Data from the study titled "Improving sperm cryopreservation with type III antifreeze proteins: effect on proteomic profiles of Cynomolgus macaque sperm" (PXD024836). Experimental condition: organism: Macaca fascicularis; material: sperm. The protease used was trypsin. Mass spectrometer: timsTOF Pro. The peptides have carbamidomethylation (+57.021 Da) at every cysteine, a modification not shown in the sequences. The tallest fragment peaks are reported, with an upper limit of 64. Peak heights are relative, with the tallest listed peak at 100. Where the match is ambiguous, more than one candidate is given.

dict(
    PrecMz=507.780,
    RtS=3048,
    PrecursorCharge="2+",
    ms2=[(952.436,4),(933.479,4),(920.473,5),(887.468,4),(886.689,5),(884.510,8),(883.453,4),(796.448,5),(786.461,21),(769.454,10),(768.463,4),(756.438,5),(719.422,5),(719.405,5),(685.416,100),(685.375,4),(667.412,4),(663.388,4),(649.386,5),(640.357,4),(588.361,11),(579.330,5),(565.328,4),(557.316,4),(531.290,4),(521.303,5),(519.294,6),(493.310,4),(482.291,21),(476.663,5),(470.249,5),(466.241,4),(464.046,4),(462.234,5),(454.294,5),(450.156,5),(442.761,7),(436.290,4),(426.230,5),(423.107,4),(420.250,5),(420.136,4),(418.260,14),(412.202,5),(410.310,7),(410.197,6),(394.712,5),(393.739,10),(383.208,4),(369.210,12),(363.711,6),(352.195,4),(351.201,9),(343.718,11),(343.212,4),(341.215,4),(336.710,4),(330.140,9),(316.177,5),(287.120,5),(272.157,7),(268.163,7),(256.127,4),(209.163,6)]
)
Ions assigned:
* 418.260 = y4+
* 588.361 = y6+ +GL
* 685.416 = y7+ +P
* 343.212 = y7++
* 786.461 = y8+ +T
* 393.739 = y8++
* 330.140 = b3+ +MPT
* 667.412 = y7-H2O+
* 256.127 = TPG internal
* 268.163 = PGL internal
* 272.157 = GLT internal
* 369.210 = TPGL internal
* 482.291 = PGLTL internal
Proposed sequence: MPTPGLTLGK (65%); or something else (35%)
Precursor neutral mass: 1013.545 Da